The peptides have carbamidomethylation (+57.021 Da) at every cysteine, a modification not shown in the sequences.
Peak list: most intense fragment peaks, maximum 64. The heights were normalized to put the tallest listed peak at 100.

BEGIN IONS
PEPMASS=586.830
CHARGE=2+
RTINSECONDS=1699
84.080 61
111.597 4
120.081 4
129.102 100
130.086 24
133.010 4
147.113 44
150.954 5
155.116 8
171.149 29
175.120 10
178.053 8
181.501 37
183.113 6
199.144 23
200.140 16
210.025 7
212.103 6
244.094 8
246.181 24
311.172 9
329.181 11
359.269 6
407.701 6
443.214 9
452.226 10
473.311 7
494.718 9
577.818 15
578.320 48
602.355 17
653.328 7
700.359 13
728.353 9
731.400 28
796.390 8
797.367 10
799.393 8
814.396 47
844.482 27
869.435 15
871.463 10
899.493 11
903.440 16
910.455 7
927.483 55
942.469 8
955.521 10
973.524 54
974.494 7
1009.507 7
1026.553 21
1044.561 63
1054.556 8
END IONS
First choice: KAELEENLVK (99%)
Monoisotopic mass: 1171.6449 Da
Explained intensity: 75%
Cleavages seen: 9 of 9
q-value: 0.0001
Source protein: Uncharacterized protein (KIW84_074098, A0A9D4VSV0)
Residues: 997-1006
Organism: Pisum sativum
Precursor neutral mass: 1171.645 Da
Assignments: {"84.080": "imm. K-17", "129.102": "y1-18", "130.086": "y1-17", "147.113": "y1", "183.113": "b2-17", "200.140": "b2", "244.094": "int EN", "246.181": "y2", "311.172": "b3-18", "329.181": "b3", "359.269": "y3", "407.701": "b7^2+", "443.214": "int AELE", "473.311": "y4", "577.818": "parent-18^2+", "578.320": "parent-17^2+", "602.355": "y5", "700.359": "b6", "731.400": "y6", "796.390": "b7-18", "797.367": "b7-17", "814.396": "b7", "844.482": "y7", "899.493": "a8", "910.455": "b8-17", "927.483": "b8", "955.521": "y8-18", "973.524": "y8", "1026.553": "b9", "1044.561": "y9"}

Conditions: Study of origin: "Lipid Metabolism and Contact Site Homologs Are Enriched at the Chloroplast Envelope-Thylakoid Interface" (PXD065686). The biological material was derived from Lathyrus oleraceus. Conditions of this sample: material: chloroplast membrane fraction; extract: sucrose gradient membrane fraction, in-gel tryptic digest. The enzyme used for digestion was trypsin. Instrument | Orbitrap Eclipse.